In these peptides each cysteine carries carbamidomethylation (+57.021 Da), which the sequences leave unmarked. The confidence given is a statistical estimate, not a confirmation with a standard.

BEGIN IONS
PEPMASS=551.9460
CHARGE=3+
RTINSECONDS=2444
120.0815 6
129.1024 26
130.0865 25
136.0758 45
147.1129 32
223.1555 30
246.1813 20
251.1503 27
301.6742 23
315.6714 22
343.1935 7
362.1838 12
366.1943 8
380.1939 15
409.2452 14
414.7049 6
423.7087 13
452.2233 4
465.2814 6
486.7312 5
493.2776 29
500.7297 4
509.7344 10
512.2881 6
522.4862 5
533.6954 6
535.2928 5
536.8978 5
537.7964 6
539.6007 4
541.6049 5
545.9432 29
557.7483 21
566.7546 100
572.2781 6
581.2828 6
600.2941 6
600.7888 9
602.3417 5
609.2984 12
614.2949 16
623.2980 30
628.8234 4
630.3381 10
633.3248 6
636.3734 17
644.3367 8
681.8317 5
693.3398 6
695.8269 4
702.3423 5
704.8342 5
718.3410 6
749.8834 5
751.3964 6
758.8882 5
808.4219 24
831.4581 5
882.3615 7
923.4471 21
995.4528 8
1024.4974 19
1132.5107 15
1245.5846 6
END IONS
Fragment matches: 147.1129 [y1], 246.1813 [y2], 409.2452 [y3], 636.3734 [y5], 751.3964 [y6], 808.4219 [y7], 923.4471 [y8], 1024.4974 [y9], 581.2828 [y10++], 702.3423 [y12++], 758.8882 [y13++], 251.1503 [b2], 380.1939 [b3], 493.2776 [b4], 630.3381 [b5], 315.6714 [b5++], 366.1943 [b6++], 423.7087 [b7++], 452.2233 [b8++], 509.7344 [b9++], 1132.5107 [b10], 566.7546 [b10++], 1245.5846 [b11], 623.2980 [b11++], 704.8342 [b12++], 129.1024 [y1-H2O], 130.0865 [y1-NH3], 572.2781 [y10-H2O++], 628.8234 [y11-H2O++], 693.3398 [y12-H2O++], 749.8834 [y13-H2O++], 362.1838 [b3-H2O], 414.7049 [b7-H2O++], 500.7297 [b9-H2O++], 557.7483 [b10-H2O++], 614.2949 [b11-H2O++], 695.8269 [b12-H2O++], 223.1555 [a2], 465.2814 [a4], 602.3417 [a5], 545.9432 [precursor-H2O+++], 136.0758 [immonium Y]
Assignment: HIELHTDGN[+0.9840]NIYVK
Match confidence: 98%
Mods: deamidation on N9 | Elemental formula: C73H112N20O24 | Matched intensity: 82% | Protein match: Zinc finger protein 800 (ZNF800, Q2TB10) | Position in protein: 504-517 | Order not shown by the fragments: none

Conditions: Source species: Homo sapiens. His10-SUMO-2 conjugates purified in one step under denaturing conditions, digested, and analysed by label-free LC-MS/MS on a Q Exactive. Sample conditions: strain: U2OS; treatment: untreated; time: 0 h; extract: His10-SUMO-2 conjugate purification (denaturing). The protease here was trypsin. The spectra were recorded with HCD fragmentation.